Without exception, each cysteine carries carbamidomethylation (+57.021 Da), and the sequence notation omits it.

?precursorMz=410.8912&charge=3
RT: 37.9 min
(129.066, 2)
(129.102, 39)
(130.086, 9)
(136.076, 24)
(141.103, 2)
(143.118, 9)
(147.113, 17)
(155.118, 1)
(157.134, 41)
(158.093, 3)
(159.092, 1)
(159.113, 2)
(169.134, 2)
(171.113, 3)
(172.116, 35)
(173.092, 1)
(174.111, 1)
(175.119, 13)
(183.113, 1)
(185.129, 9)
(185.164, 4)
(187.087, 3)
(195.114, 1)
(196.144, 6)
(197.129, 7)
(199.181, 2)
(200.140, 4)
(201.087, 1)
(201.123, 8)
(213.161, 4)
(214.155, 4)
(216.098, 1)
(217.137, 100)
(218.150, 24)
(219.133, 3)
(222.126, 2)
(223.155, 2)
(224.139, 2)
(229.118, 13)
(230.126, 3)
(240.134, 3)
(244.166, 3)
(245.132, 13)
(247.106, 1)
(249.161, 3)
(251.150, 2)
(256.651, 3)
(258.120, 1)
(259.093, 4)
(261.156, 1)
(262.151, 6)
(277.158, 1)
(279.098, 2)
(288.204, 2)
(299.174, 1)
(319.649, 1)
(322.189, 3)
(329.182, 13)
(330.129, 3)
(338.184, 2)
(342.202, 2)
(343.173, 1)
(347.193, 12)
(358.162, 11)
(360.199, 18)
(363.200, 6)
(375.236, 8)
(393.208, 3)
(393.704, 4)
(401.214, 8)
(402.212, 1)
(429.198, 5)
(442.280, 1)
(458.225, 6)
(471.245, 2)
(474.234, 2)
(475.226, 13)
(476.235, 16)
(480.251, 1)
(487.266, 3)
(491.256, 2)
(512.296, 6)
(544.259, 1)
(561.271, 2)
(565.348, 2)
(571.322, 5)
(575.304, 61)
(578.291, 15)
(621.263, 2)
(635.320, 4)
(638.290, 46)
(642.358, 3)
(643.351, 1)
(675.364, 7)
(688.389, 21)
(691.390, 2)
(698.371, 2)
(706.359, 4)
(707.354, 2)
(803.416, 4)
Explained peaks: 175.119: y1 +R; 262.151: y2 +S; 375.236: y3 +L; 512.296: y4 +H; 256.651: y4 2+; 675.364: y5 +Y; 338.184: y5 2+; 803.416: y6 +Q; 402.212: y6 2+; 487.266: y8 2+ +GL; 158.093: y1-NH3; 393.208: y6-H2O 2+; 393.704: y6-NH3 2+; 240.134: b2-H2O; 136.076: immonium Y
Peptide candidates:
1) EKGLQYHLSR: very likely, 90%
PTMs: none
Formula: C54H87N17O16
Calculated mass: 1229.6517 Da
Precursor mass error: +0.1 ppm
Residues whose order the peaks leave open: E1-K2, G3-L4

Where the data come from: The biological source of the sample is Bombyx mori. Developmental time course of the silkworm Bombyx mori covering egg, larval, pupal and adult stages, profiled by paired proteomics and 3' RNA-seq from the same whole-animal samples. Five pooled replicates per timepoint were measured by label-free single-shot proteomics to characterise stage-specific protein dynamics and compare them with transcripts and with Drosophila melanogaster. Sample details: material: whole animal; time: egg, freshly laid (white); stage: egg. The peptides result from digestion with trypsin. Fragmentation: HCD; instrument: Orbitrap Exploris 480.